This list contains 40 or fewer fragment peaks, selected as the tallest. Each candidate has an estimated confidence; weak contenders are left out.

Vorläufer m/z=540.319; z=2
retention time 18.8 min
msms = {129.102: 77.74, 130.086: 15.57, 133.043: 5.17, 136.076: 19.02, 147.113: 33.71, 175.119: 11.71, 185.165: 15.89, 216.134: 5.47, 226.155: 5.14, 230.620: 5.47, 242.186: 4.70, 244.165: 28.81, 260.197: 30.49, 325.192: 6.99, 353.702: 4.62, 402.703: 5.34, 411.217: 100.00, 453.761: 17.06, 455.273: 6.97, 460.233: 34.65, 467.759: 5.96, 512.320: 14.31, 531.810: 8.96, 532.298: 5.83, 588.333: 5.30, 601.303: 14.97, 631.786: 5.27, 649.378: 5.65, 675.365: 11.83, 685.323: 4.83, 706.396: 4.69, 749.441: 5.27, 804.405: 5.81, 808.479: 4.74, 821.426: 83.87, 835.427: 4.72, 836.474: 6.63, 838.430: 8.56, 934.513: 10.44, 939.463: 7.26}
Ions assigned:
* 129.102 = y1-H2O
* 130.086 = y1-NH3
* 147.113 = y1
* 226.155 = y2-H2O
* 244.165 = y2
* 453.761 = y8-NH3^2
* 531.810 = parent-NH3^2
* 808.479 = a7
* 836.474 = b7
Best candidate: RLNITTHPK, 90%
Modifications: none
Molecular formula: C47H82N16O13
Backbone bonds with an ion: 2 of 8
Residues whose order the peaks leave open: R1-H7

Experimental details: Proteolytic enzyme: trypsin. Data were collected with HCD fragmentation on Orbitrap Exploris 480.